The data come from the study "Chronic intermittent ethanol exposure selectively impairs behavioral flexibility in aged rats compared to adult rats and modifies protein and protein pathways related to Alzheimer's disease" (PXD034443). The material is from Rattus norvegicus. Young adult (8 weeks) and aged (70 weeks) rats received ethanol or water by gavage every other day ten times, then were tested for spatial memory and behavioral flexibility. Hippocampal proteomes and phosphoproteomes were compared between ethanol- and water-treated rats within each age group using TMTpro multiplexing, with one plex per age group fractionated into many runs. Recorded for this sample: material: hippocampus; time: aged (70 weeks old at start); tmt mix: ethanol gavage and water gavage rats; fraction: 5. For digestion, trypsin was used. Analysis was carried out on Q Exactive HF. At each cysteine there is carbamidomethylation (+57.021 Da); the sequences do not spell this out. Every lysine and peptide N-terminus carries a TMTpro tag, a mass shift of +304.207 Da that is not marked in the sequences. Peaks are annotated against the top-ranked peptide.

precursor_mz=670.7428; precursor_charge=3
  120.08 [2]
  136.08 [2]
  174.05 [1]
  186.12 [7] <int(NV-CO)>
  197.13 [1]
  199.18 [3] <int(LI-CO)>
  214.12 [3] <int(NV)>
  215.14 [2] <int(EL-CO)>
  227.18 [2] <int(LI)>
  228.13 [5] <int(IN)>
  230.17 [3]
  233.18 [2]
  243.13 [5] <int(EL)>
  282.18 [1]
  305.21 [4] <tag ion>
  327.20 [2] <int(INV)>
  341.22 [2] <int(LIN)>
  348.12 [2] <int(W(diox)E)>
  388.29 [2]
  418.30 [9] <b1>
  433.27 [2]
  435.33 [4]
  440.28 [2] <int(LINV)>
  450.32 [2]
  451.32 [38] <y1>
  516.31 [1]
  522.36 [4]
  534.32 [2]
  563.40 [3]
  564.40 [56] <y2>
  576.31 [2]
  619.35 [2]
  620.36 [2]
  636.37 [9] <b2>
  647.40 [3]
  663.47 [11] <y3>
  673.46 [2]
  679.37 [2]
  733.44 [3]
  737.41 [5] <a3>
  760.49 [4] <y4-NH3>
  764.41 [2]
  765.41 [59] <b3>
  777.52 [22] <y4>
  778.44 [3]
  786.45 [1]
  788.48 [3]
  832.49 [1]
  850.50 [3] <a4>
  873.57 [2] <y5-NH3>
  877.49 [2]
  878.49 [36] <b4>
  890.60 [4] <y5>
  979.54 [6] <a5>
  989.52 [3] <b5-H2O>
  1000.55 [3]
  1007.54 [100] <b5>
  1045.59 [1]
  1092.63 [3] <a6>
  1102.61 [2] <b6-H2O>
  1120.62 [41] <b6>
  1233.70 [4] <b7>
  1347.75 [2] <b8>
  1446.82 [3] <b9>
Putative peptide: IW(diox)ELELINVLK
Match confidence: fairly high
Could also be: n/a
Chemical formula: C82[13C]14H158N16[15N]4O25 | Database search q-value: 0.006 | Neutral mass: 2009.207 Da